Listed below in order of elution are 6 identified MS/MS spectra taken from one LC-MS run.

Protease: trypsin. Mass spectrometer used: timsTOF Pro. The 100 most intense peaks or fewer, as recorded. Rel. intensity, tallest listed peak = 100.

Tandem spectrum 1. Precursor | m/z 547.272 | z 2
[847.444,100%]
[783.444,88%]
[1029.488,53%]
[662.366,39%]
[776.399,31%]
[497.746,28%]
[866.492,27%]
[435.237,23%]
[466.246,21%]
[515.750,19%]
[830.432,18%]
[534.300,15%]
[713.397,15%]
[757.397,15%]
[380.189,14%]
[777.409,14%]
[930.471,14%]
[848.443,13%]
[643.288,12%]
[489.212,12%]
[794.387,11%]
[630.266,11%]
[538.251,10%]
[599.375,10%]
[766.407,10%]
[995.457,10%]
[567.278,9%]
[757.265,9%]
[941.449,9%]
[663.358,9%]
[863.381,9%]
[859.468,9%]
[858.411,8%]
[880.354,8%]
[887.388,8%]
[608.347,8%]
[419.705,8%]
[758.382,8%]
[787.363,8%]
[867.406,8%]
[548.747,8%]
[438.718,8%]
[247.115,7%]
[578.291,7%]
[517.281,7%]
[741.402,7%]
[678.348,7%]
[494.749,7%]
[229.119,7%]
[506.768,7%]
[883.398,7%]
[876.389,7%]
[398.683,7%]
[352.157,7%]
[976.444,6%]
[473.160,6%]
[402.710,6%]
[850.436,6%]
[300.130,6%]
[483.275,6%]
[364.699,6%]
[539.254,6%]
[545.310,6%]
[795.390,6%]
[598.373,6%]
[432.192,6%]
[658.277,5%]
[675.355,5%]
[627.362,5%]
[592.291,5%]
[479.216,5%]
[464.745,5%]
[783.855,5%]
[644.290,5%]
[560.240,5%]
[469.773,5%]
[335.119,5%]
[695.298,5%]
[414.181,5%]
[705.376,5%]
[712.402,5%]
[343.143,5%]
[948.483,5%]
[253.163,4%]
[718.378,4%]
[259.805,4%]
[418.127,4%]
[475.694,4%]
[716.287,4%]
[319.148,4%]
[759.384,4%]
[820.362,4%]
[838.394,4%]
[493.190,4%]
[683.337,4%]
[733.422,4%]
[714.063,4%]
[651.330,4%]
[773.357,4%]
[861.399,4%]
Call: VM[Oxidation]ANQVM[Oxidation]LR [near certain, 99%]
Chemical formula: C44H80N14O14S2
Measured neutral mass: 1092.529 Da
Stretches of unproven order: M7-R9
What each peak is:
247.115 b2
380.189 y6-NH3++
414.181 b4-H2O
432.192 b4
435.237 y3
489.212 internal-NQVM[Oxidation]
497.746 y8++
517.281 y4-NH3
534.300 y4
560.240 b5
662.366 y5
776.399 y6
777.409 y6 13C
783.444 y7-CH4SO
830.432 y7-NH3
847.444 y7
848.443 y7 13C

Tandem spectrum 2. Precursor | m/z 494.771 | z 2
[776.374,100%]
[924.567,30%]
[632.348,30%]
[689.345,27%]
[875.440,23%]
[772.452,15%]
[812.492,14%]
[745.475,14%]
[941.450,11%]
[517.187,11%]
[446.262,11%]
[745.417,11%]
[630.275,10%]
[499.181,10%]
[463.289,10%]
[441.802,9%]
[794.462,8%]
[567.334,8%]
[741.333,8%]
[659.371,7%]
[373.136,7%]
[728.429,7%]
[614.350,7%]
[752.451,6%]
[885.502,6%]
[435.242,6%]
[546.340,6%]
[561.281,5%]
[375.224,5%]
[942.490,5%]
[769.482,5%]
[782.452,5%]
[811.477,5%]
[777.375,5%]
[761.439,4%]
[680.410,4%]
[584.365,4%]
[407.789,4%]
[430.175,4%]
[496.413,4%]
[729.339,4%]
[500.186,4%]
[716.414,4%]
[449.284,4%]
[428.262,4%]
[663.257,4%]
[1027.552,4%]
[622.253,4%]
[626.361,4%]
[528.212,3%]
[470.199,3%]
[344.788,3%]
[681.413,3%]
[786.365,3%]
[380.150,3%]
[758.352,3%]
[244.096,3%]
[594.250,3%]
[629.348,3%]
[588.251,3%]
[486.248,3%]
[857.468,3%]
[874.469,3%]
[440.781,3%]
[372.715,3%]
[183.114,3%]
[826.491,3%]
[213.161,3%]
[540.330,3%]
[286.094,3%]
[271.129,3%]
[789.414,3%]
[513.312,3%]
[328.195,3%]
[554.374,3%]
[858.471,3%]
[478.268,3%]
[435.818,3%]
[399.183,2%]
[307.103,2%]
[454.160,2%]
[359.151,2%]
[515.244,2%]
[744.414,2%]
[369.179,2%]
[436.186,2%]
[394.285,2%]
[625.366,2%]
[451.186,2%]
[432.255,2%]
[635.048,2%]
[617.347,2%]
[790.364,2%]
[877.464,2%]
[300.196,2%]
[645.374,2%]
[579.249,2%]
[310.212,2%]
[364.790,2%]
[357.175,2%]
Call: LVSGADADIK [near certain, 99%]
Chemical formula: C42H73N11O16
Measured neutral mass: 987.527 Da
Stretches of unproven order: G4-A5, I9-K10
What each peak is:
213.161 b2
300.196 b3
373.136 internal-ADAD
375.224 y3
446.262 y4
486.248 p-NH3++
561.281 y5
689.345 y7
729.339 b8
758.352 y8-H2O
776.374 y8
777.375 y8 13C
875.440 y9

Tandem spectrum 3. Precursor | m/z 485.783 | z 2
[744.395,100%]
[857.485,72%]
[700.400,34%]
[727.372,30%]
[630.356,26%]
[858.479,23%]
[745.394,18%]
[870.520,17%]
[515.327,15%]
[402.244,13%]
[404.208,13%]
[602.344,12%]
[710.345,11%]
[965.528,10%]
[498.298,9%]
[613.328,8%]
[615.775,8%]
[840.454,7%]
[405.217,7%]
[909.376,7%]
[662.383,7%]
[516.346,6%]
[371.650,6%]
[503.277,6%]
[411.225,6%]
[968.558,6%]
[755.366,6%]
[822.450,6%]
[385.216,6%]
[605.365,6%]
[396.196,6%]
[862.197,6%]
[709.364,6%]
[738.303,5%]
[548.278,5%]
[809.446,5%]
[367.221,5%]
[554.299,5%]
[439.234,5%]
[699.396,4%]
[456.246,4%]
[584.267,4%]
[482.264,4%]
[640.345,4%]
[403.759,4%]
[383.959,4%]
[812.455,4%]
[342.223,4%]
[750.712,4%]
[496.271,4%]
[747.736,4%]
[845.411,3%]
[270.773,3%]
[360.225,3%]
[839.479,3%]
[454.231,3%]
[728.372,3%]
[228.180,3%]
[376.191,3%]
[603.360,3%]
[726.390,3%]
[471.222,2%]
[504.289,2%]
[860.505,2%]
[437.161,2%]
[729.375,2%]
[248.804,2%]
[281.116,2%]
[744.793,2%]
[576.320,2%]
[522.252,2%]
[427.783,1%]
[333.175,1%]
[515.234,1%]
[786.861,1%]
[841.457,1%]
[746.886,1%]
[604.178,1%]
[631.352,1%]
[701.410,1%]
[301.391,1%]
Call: LLNDLQVR [near certain, 99%]
Chemical formula: C42H75N13O13
Measured neutral mass: 969.551 Da
Stretches of unproven order: Q6-R8
What each peak is:
385.216 y3-NH3
402.244 y3
456.246 b4
471.222 internal-NDLQ
498.298 y4-NH3
515.327 y4
613.328 y5-NH3
630.356 y5
726.390 y6-H2O
727.372 y6-NH3
728.372 y6-NH3 13C
729.375 y6-NH3 13C2
744.395 y6
745.394 y6 13C
839.479 y7-H2O
840.454 y7-NH3
841.457 y7-NH3 13C
857.485 y7

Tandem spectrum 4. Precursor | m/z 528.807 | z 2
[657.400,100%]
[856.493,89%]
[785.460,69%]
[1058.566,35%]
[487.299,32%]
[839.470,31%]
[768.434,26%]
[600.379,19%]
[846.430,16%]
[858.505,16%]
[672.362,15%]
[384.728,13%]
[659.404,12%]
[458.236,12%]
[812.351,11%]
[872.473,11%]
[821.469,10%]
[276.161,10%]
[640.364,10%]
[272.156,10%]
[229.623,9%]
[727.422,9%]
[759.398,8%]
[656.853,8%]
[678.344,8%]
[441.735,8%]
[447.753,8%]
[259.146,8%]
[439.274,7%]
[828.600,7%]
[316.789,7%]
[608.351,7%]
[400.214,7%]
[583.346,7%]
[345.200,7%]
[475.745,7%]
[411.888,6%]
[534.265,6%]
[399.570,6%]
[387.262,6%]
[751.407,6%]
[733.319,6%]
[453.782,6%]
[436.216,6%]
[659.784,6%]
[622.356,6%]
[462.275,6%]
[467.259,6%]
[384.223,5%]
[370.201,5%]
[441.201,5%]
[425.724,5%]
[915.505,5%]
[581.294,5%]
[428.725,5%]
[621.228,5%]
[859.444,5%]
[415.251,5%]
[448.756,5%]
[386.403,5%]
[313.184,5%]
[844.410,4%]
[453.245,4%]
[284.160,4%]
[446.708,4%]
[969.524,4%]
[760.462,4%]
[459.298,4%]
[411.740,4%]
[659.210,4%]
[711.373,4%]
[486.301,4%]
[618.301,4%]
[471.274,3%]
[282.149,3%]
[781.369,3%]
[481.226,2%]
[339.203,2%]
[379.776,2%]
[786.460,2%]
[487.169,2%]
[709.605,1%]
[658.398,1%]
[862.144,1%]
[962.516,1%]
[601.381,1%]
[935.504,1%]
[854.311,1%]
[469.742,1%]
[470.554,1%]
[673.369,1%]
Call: SLAQGIAQLR [near certain, 99%]
Chemical formula: C45H81N15O14
Measured neutral mass: 1055.599 Da
Stretches of unproven order: S1-L2, A7-R10
What each peak is:
272.156 b3
313.184 internal-LAQ
400.214 b4
487.299 y4
583.346 y5-NH3
600.379 y5
601.381 y5 13C
640.364 y6-NH3
657.400 y6
658.398 y6 13C
751.407 b8-H2O
768.434 y7-NH3
785.460 y7
786.460 y7 13C
839.470 y8-NH3
856.493 y8

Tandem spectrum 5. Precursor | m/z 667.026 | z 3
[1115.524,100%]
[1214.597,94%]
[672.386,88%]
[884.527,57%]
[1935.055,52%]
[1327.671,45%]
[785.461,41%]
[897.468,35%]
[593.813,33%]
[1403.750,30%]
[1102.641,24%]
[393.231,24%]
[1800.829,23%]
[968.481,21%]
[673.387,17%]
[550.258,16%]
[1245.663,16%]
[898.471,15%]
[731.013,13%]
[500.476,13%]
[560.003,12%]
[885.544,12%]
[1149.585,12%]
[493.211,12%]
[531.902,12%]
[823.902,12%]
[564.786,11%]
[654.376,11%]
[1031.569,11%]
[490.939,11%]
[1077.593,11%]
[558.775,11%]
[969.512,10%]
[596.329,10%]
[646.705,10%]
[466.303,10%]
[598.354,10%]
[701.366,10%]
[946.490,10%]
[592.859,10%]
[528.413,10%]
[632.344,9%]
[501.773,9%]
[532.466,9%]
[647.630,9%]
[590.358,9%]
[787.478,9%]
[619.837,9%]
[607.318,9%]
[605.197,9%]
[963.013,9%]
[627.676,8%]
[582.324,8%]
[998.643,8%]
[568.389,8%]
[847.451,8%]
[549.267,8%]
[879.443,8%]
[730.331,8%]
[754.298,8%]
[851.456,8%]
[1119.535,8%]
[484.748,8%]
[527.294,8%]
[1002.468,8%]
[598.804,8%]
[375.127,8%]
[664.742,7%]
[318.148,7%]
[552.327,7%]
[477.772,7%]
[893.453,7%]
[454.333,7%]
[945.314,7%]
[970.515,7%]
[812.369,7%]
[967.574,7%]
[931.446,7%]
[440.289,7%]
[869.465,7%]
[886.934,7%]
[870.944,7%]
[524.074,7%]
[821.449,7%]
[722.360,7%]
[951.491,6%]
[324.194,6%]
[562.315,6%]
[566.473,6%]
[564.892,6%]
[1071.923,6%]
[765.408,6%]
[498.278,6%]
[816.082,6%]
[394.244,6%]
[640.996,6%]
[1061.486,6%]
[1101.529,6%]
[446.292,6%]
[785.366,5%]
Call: IKLENPSDAM[Oxidation]VLPEVISK [very likely, 90%]
Chemical formula: C88H151N21O29S
Measured neutral mass: 1998.056 Da
Stretches of unproven order: I1-K2, L3-N5, P6-D8, P13-E14, V15-K18
What each peak is:
393.231 y7++
446.292 y4
466.303 b4-H2O
484.748 b9++
549.267 b10-H2O++
598.354 b5
598.804 b11-H2O++
654.376 y6-H2O
672.386 y6
673.387 y6 13C
701.366 y13++
765.408 b7-NH3
785.461 y7
869.465 a8
870.944 y16-NH3++
879.443 y16++
884.527 y8
897.468 b8
898.471 b8 13C
967.574 y9-CH4SO
968.481 b9
1031.569 y9
1115.524 b10
1214.597 b11
1327.671 b12

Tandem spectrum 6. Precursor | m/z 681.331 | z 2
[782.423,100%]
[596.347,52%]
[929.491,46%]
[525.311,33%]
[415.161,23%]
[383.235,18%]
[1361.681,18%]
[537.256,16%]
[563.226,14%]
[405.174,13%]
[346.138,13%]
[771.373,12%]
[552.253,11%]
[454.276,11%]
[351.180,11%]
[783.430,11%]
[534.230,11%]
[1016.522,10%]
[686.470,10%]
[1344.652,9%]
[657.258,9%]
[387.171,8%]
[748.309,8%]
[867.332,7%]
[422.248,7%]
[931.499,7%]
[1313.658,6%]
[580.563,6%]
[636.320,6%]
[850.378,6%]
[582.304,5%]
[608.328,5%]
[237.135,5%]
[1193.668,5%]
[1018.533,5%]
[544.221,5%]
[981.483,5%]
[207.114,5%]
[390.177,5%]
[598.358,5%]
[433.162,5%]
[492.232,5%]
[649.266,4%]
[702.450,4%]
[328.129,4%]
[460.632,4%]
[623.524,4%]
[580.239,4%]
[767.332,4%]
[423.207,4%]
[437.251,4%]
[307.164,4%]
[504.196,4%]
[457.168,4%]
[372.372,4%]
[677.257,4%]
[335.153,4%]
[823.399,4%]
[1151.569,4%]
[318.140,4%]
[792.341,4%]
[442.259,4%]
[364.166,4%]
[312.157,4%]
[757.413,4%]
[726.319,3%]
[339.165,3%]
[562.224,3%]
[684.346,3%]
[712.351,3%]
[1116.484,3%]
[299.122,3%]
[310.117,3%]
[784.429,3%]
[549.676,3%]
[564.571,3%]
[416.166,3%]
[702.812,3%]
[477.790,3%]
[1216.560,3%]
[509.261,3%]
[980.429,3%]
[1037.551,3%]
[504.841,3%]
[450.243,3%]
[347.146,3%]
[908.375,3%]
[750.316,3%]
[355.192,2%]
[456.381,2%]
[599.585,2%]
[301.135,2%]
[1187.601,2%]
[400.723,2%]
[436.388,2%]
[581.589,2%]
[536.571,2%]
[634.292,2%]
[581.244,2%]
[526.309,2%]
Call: [Gln->pyro-Glu]-QSFSFWAAAHVK [near certain, 99%]
Chemical formula: C66H88N16O16
Measured neutral mass: 1360.647 Da
Stretches of unproven order: Q1-S2, V11-K12
What each peak is:
237.135 internal-HV
318.140 a3
328.129 b3-H2O
346.138 b3
383.235 y3
405.174 a4
415.161 b4-H2O
416.166 b4-H2O 13C
433.162 b4
437.251 y4-NH3
454.276 y4
525.311 y5
562.224 b5-H2O
580.239 b5
581.244 b5 13C
582.304 y10++
596.347 y6
748.309 b6-H2O
782.423 y7
783.430 y7 13C
784.429 y7 13C2
908.375 b8
929.491 y8
1016.522 y9
1116.484 b10